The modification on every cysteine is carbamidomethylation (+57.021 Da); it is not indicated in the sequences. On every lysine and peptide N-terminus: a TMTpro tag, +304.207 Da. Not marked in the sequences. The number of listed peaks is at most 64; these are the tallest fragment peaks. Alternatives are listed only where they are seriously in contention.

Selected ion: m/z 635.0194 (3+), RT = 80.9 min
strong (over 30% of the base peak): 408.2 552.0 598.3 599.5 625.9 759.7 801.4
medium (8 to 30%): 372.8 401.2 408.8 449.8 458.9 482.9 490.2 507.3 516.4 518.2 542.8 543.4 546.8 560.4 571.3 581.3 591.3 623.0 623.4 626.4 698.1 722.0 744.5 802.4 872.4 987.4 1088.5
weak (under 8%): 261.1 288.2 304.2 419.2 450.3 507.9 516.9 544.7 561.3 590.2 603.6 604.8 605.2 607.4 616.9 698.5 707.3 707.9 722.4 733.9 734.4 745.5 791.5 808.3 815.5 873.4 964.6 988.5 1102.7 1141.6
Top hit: LAAALATDAPLTADER
P(correct): 99%
Modified residues: only the fixed ones | Formula: C76[13C]7H140N20[15N]2O28 | Calculated mass: 1902.0383 Da | Error: -1.0 ppm | Intensity explained: 52% | Cleavages seen: 10 of 15 | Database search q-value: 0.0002 | Protein match: DUF5926 domain-containing protein (KY5_3971, A0A291QBA8) | Precursor neutral mass: 1902.036 Da | Stretches of unproven order: L1-A3, A4-L5, P10-L11, E15-R16
What each peak is: 304.2 is y_2 | 419.2 is y_3 | 490.2 is y_4 | 591.3 is y_5 | 801.4 is y_7 | 872.4 is y_8 | 987.4 is y_9 | 1088.5 is y_10 | 544.7 is y_10++ | 560.4 is b_3 | 744.5 is b_5 | 372.8 is b_5++ | 815.5 is b_6 | 408.2 is b_6++ | 458.9 is b_7++ | 516.4 is b_8++ | 1102.7 is b_9 | 552.0 is b_9++ | 1141.6 is y_11-H2O | 571.3 is y_11-H2O++ | 507.3 is b_8-H2O++ | 542.8 is b_9-H2O++ | 698.5 is b_12-H2O++ | 733.9 is b_13-H2O++ | 791.5 is b_14-H2O++ | 401.2 is y_3-H2O or y_7++ | 561.3 is b_3 isotope | 745.5 is b_5 isotope | 802.4 is y_7 isotope | 873.4 is y_8 isotope | 988.5 is y_9 isotope

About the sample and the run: The sample was prepared from Streptomyces formicae. Conditions of this sample: material: whole-cell biomass; medium: SFM agar; time: 5 days growth. The peptides come from proteins digested with trypsin. The measurements used Orbitrap Eclipse as the mass spectrometer and CID for fragmentation. Expect fragment mass errors of up to 0.5 m/z.